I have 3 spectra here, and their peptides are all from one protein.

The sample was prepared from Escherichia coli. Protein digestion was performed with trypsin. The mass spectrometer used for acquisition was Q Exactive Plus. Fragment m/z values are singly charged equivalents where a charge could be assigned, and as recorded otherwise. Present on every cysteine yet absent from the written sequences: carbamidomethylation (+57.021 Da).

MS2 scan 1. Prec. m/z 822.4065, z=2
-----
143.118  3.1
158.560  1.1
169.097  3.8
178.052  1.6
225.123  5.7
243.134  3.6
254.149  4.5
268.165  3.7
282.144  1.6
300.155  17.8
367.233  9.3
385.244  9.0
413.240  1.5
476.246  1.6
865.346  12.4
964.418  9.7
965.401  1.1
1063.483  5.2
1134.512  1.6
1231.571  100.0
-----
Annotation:
  476.246 y4
  865.346 y8
  964.418 y9 +V
  1063.483 y10 +V
  1134.512 y11 +A
  1231.571 y12 +P
  243.134 b2 +EL
  300.155 b3 +G
  413.240 b4 +I
  225.123 b2-H2O
  282.144 b3-H2O
  385.244 a4
  169.097 int. PA
  268.165 int. GIP
  367.233 int. PAVV
Top hit: ELGIPAVVGCGDATER - confident

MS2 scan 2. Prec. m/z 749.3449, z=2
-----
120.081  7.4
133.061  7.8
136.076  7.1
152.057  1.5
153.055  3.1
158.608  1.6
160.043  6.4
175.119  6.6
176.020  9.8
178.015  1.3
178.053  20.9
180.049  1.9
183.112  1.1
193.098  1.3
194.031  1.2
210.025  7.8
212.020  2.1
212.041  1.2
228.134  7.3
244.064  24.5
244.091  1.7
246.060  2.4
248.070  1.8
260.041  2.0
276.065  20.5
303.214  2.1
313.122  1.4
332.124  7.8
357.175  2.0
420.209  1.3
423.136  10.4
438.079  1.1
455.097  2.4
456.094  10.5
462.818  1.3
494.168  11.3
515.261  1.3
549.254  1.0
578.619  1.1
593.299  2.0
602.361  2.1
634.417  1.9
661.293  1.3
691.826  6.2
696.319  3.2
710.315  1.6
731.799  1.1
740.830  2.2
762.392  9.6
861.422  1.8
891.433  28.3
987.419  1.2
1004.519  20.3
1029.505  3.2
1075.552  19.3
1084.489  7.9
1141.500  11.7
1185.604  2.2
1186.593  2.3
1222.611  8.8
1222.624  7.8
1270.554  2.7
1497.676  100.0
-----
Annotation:
  175.119 y1 +R
  303.214 y2 +K
  602.361 y5 +EAV
  762.392 y6 +C
  891.433 y7 +E
  1004.519 y8 +L
  1075.552 y9 +A
  1222.624 y10 +F
  691.826 y11^2 +C
  276.065 b2 +DC
  423.136 b3 +F
  494.168 b4 +A
  248.070 a2
  740.830 p-NH3^2
  1497.676 p
  120.081 F immonium
Top hit: DCFALECEAVKR - confident

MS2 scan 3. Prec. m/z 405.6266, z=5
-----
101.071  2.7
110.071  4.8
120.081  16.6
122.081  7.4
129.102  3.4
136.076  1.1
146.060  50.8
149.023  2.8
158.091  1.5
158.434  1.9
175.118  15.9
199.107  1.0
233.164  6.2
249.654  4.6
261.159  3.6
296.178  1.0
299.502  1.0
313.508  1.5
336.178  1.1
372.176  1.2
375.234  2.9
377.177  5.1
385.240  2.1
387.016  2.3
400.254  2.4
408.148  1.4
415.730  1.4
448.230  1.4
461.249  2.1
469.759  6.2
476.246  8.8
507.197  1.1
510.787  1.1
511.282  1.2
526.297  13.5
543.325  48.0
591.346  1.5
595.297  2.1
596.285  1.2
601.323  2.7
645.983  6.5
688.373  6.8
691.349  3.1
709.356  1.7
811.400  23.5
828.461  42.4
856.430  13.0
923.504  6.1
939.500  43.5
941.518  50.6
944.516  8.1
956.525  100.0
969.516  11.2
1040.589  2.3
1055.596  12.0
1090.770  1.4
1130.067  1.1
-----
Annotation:
  175.118 y1 +R
  375.234 y3 +TV
  601.323 y5 +PE
  828.461 y7 +AR
  956.525 y8 +Q
  1055.596 y9 +V
  596.285 b6
  709.356 b7 +L
  856.430 b8 +F
  969.516 b9 +I
  158.091 y1-NH3
  939.500 y8-NH3
  469.759 y8-H2O^2
  691.349 b7-H2O
  941.518 a9
  233.164 int. LF-CO
  261.159 int. LF
  400.254 int. TGKL
  101.071 Q immonium
  110.071 H immonium
  120.081 F immonium
Top hit: DGHTGKLFIVQARPETVR - confident

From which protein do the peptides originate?
Phosphoenolpyruvate synthase (ppsA, P23538).

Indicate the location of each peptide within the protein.
DGHTGKLFIVQARPETVR (324-341), ELGIPAVVGCGDATER (428-443), DCFALECEAVKR (620-631).

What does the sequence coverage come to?
The sequence coverage is 46 of 792 residues, equal to 6%.